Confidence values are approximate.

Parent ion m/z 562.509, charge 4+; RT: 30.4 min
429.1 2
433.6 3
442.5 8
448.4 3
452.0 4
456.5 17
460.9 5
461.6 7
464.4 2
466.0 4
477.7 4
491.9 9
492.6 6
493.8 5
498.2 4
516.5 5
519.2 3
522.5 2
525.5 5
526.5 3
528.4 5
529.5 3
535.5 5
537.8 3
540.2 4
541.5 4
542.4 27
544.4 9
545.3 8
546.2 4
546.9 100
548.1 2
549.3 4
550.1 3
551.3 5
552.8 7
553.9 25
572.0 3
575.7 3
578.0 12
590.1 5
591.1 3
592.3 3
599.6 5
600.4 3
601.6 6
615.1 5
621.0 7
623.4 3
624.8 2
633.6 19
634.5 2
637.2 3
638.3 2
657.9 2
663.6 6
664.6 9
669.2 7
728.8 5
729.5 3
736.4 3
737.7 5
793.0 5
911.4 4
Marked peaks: 456.5 (b7++), 491.9 (b8++ or y13+++), 546.9 (b14-H2O+++), 578.0 (y15+++), 592.3 (y5), 633.6 (y11++), 664.6 (b11++), 911.4 (b7)
Likeliest peptide: [-17.0265]-QFEETRHASEEEKAQM[+15.9949]AAR
Chance of being right: 0.99
Elemental formula: C92H143N29O35S; Calculated mass: 2246.0022 Da; Share of listed intensity explained: 38%; Backbone bonds with an ion: 5 of 18; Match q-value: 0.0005; Observed mass: 2246.007 Da; Order not fixed by the main ion series: Q1-E4, T5-H7, S9-E11, E12-A14, Q15-R19

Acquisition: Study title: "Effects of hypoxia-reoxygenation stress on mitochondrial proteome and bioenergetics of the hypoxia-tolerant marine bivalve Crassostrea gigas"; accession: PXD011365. Species sampled: Magallana gigas. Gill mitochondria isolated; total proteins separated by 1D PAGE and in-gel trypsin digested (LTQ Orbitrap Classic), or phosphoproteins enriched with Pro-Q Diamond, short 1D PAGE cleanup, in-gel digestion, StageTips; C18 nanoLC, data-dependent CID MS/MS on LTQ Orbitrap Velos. Recorded for this sample: material: gill mitochondria. Proteins were proteolysed with trypsin. Peptide fragmentation: CID. Fragment tolerance: 0.5 m/z.